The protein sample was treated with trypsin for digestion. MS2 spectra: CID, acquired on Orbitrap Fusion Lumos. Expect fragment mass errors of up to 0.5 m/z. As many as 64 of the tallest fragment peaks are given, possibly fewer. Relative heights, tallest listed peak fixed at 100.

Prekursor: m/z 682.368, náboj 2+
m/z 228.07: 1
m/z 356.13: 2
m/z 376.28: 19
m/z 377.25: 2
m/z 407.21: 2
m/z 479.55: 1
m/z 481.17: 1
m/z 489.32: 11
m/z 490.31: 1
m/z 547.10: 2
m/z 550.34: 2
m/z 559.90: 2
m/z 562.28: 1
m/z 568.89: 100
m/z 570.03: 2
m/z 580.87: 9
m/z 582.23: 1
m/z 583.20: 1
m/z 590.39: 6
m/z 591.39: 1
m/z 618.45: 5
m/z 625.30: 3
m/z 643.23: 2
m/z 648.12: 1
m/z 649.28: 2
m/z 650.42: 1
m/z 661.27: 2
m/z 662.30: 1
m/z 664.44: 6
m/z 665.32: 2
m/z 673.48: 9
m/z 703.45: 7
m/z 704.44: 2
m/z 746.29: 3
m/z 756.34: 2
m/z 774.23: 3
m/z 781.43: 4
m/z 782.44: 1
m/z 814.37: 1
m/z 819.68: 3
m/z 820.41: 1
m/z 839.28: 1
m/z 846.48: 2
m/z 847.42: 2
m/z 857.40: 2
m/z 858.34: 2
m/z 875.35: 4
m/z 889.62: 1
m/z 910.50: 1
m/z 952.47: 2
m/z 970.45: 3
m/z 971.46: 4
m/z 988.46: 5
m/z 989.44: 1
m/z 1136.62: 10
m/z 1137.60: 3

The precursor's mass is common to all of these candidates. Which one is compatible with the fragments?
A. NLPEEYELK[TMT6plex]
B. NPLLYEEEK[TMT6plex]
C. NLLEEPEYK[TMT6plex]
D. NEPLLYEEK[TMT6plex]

Option A.

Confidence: 99%
Annotated peaks: {"y7++": 568.89, "y1": 376.28, "y2": 489.32, "y7": 1136.62, "p-H2O++": 673.48, "y3": 618.45, "b8": 988.46, "b7": 875.35, "y4": 781.43, "b8-NH3": 971.46, "y8++": 625.30, "b8-H2O": 970.45, "y7 13C": 1137.60, "b6": 746.29, "a7": 847.42, "b7-H2O": 857.40, "y7-H2O++": 559.90, "y1 13C": 377.25, "b8 13C": 989.44, "y2 13C": 490.31, "y4 13C": 782.44}